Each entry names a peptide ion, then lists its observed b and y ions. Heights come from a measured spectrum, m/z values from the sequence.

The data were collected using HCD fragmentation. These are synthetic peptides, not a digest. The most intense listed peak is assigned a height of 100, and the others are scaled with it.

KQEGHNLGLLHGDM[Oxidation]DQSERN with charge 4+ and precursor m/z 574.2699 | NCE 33
1204.4647 7.0% <y10>
1090.6003 4.0% <b10>
1067.4059 24.0% <y9>
1010.3843 6.0% <y8>
977.5163 4.0% <b9>
954.9345 3.0% <y17++>
895.3574 10.0% <y7>
857.8943 16.0% <y15++>
800.8729 20.0% <y14++>
773.8752 2.0% <b14++>
748.3220 20.0% <y6>
744.3308 70.0% <y13++>
722.6591 5.0% <y19+++>
715.8201 7.0% <y12++>
700.3575 4.0% <b13++>
694.3267 14.0% <b6>
679.9730 10.0% <y18+++>
659.2780 16.0% <y11++>
636.9587 7.0% <y17+++>
633.2951 40.0% <y5>
617.9516 4.0% <y16+++>
614.3333 4.0% <b11++>
602.7360 45.0% <y10++>
580.2838 41.0% <b5>
572.2653 3.0% <y15+++>
554.5948 17.0% <b15+++>
545.8038 5.0% <b10++>
534.2065 2.0% <y9++>
516.2526 6.0% <b14+++>
505.2365 70.0% <y4>
489.2618 16.0% <b9++>
467.2408 18.0% <b13+++>
448.1823 5.0% <y7++>
443.2249 9.0% <b4>
432.7198 17.0% <b8++>
428.8984 3.0% <b12+++>
418.2045 16.0% <y3>
409.8913 4.0% <b11+++>
404.2090 24.0% <b7++>
386.2034 6.0% <b3>
347.6670 100.0% <b6++>
290.6455 46.0% <b5++>
289.1619 16.0% <y2>
257.1608 3.0% <b2>
133.0608 10.0% <y1>

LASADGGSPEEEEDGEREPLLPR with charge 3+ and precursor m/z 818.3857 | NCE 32
1170.5330 8.0% <y22++>
1135.0144 47.0% <y21++>
1091.4928 20.0% <b21++>
1066.6003 11.0% <y9>
1055.9799 58.0% <y19++>
998.4664 97.0% <y18++>
969.9556 29.0% <y17++>
941.4449 25.0% <y16++>
897.9288 100.0% <y15++>
849.4025 5.0% <y14++>
784.8812 14.0% <y13++>
724.4352 3.0% <y6>
720.3599 11.0% <y12++>
655.8386 7.0% <y11++>
595.3926 16.0% <y5>
591.3173 6.0% <y10++>
533.8038 42.0% <y9++>
458.2245 4.0% <b5>
440.7718 3.0% <y7++>
385.2558 3.0% <y3>
272.1605 16.0% <b3>
185.1284 32.0% <b2>
175.1190 3.0% <y1>

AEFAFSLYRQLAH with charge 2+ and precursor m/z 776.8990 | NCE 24
1397.7212 100.0% <b12>
1326.6841 44.0% <b11>
1205.6426 21.0% <y10>
987.5370 37.0% <y8>
787.4210 31.0% <y6>
676.8591 49.0% <y11++>
624.3576 19.0% <y5>
607.3036 12.0% <b10++>
419.1925 23.0% <b4>
348.1554 16.0% <b3>
227.1139 35.0% <y2>
201.0870 15.0% <b2>
156.0768 96.0% <y1>

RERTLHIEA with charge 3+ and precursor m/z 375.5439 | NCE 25
518.2883 13.0% <b8++>
453.7670 30.0% <b7++>
397.2250 100.0% <b6++>
328.6956 1.0% <b5++>
219.0975 2.0% <y2>

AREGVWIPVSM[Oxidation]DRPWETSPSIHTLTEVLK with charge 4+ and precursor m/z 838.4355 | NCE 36
1357.6569 6.0% <b12>
1326.6887 5.0% <y23++>
1274.6237 5.0% <b22++>
1242.6300 5.0% <b11>
1221.6204 5.0% <y21++>
1206.0942 33.0% <b21++>
1149.5522 24.0% <b20++>
1057.5099 16.0% <b18++>
1013.9938 6.0% <b17++>
997.5389 5.0% <y17++>
963.4700 15.0% <b16++>
940.5462 26.0% <y8>
921.4622 4.0% <b24+++>
898.9487 6.0% <b15++>
884.7949 20.0% <y23+++>
883.7675 7.0% <b23+++>
850.0849 8.0% <b22+++>
812.4413 67.0% <b7>
803.4873 46.0% <y7>
757.3826 10.0% <b13++>
702.4396 30.0% <y6>
699.3573 100.0% <b6>
619.3611 10.0% <y11++>
589.3555 15.0% <y5>
513.2780 34.0% <b5>
488.3079 7.0% <y4>
470.7767 27.0% <y8++>
455.2507 5.0% <b8++>
406.7243 7.0% <b7++>
359.2653 18.0% <y3>
357.1881 8.0% <b3>
350.1823 9.0% <b6++>
260.1969 45.0% <y2>
147.1128 89.0% <y1>

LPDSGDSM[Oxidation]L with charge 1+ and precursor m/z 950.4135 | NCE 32
837.3295 95.4% <y8>
819.3189 41.9% <b8>
672.2835 26.7% <b7>
625.2498 24.4% <y6>
585.2515 100.0% <b6>
538.2177 11.6% <y5>
481.1963 5.8% <y4>
470.2245 11.6% <b5>
413.2031 24.4% <b4>
366.1693 17.4% <y3>
326.1711 34.9% <b3>
279.1373 33.7% <y2>
211.1441 23.3% <b2>

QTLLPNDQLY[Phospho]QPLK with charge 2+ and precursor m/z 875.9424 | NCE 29
1521.7712 2.0% <y12>
1408.6873 12.0% <y11>
1295.6031 100.0% <y10>
1084.5074 3.0% <y8>
841.4219 4.0% <y6>
728.3379 8.0% <y5>
704.8472 10.0% <y11++>
648.3052 48.0% <y10++>
485.3082 2.0% <y4>
456.2816 11.0% <b4>
357.2496 10.0% <y3>
343.1976 23.0% <b3>
230.1135 21.0% <b2>

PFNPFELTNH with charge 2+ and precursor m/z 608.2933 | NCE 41
857.4152 3.0% <y7>
760.3624 2.0% <y6>
613.2940 4.0% <y5>
484.2514 5.0% <y4>
371.1674 10.0% <y3>
359.1714 14.0% <b3>
270.1197 14.0% <y2>
245.1284 43.0% <b2>
156.0768 100.0% <y1>

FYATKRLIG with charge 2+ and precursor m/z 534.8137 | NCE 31
921.5516 10.0% <y8>
880.5040 2.0% <b7>
767.4199 2.0% <b6>
758.4883 100.0% <y7>
687.4512 35.0% <y6>
586.4035 14.0% <y5>
497.2976 14.0% <b8++>
483.2238 2.0% <b4>
461.2794 50.0% <y8++>
458.3085 7.0% <y4>
440.7556 5.0% <b7++>
384.2136 2.0% <b6++>
382.1761 9.0% <b3>
379.7478 39.0% <y7++>
344.2292 3.0% <y6++>
311.1390 34.0% <b2>
189.1234 5.0% <y2>

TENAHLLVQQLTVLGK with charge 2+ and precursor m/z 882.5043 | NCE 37
1348.7219 6.0% <b12>
1247.6743 7.0% <b11>
1211.7722 6.0% <y11>
1134.5902 28.0% <b10>
1098.6881 11.0% <y10>
1006.5316 35.0% <b9>
985.6041 8.0% <y9>
886.5356 8.0% <y8>
878.4730 67.0% <b8>
779.4046 77.0% <b7>
674.8646 7.0% <b12++>
666.3206 79.0% <b6>
630.4185 8.0% <y6>
567.7988 15.0% <b10++>
553.2365 73.0% <b5>
517.3344 19.0% <y5>
503.7694 13.0% <b9++>
416.2867 26.0% <y4>
416.1776 20.0% <b4>
345.1405 22.0% <b3>
317.2183 61.0% <y3>
231.0975 37.0% <b2>
204.1343 100.0% <y2>
147.1128 23.0% <y1>

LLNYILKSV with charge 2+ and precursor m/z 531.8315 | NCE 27
949.5717 16.0% <y8>
945.5768 6.0% <b8>
858.5447 2.0% <b7>
836.4876 100.0% <y7>
730.4498 6.0% <b6>
722.4447 28.0% <y6>
617.3657 13.0% <b5>
559.3813 32.0% <y5>
504.2816 27.0% <b4>
475.2895 5.0% <y8++>
473.2920 3.0% <b8++>
446.2973 30.0% <y4>
418.7475 6.0% <y7++>
341.2183 25.0% <b3>
333.2133 29.0% <y3>
227.1754 53.0% <b2>
205.1183 21.0% <y2>
118.0863 6.0% <y1>

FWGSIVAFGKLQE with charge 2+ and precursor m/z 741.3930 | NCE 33
1334.7256 3.0% <b12>
1206.6670 6.0% <b11>
1148.6310 50.0% <y11>
1091.6095 8.0% <y10>
1004.5775 14.0% <y9>
891.4935 61.0% <y8>
792.4250 68.0% <y7>
761.3981 6.0% <b7>
721.3879 57.0% <y6>
690.3610 5.0% <b6>
591.2925 11.0% <b5>
574.3195 76.0% <y5>
517.2980 48.0% <y4>
478.2085 27.0% <b4>
391.1765 34.0% <b3>
389.2031 10.0% <y3>
334.1550 100.0% <b2>
276.1190 16.0% <y2>
148.0604 20.0% <y1>

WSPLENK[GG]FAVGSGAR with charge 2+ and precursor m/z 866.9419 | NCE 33
1459.7653 32.0% <y13>
1362.7124 15.0% <y12>
1249.6284 47.0% <y11>
1120.5858 56.0% <y10>
1006.5428 28.0% <y9>
773.9023 12.0% <y14++>
764.4050 75.0% <y8>
730.3862 100.0% <y13++>
681.8599 8.0% <y12++>
625.3178 4.0% <y11++>
617.3365 49.0% <y7>
560.7965 4.0% <y10++>
546.2994 28.0% <y6>
503.7751 2.0% <y9++>
484.2554 2.0% <b4>
447.2310 58.0% <y5>
390.2096 7.0% <y4>
303.1775 7.0% <y3>
274.1186 10.0% <b2>
246.1561 3.0% <y2>
175.1190 10.0% <y1>

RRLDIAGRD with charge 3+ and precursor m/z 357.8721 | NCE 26
646.3155 2.6% <y6>
531.2885 46.1% <y5>
418.2045 35.9% <y4>
391.7352 5.1% <b7++>
363.2245 2.6% <b6++>
347.1674 15.4% <y3>
271.1639 100.0% <b4++>
157.1084 5.1% <b2++>